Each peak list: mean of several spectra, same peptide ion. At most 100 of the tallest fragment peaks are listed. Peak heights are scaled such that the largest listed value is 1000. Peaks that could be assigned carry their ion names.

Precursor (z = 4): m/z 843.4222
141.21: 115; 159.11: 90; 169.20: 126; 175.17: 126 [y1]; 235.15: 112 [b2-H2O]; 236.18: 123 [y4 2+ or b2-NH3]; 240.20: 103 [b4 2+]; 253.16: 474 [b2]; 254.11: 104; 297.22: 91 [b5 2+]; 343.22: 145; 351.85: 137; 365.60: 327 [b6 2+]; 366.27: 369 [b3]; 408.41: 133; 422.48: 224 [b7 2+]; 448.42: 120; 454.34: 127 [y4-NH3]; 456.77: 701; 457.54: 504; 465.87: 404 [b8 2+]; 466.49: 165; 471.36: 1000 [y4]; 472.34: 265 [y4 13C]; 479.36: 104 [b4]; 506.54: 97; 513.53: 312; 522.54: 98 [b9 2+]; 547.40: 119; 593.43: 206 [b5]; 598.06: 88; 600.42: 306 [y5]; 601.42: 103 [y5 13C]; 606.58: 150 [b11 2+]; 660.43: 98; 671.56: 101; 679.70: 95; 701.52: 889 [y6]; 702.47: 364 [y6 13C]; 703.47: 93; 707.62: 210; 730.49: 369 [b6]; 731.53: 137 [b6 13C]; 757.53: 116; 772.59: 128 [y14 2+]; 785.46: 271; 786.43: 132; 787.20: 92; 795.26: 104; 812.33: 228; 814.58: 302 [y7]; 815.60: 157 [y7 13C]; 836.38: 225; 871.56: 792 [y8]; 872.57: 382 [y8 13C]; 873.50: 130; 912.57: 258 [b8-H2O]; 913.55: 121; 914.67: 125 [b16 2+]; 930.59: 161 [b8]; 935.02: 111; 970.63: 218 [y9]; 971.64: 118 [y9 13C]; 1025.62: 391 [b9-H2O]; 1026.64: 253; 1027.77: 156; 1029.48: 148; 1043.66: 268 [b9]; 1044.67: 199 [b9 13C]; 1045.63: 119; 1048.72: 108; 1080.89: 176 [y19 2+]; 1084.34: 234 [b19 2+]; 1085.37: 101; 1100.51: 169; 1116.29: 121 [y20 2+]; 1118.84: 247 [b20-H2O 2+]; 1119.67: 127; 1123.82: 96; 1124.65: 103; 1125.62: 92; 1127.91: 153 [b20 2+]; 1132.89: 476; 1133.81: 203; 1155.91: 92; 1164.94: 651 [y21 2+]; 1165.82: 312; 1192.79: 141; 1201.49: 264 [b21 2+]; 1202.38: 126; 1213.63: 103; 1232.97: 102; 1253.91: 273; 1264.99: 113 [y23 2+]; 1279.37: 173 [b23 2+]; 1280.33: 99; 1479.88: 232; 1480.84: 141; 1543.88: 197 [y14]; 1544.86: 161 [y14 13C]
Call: DHILNHLSIPAAC(cam)FTHPEISM(ox)VGLTEPQAR
Probability: 0.99
PTMs: carbamidomethylation on C13 and oxidation on M21; Intensity explained: 58%; Bonds covered: 20 of 29; Residues whose order the peaks leave open: D1-H2, A12-H16, P17-I19, P27-A29

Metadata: The biological material was derived from Zea mays. Frag. method: HCD. Fragment masses are of low resolution, good to about 0.5 m/z.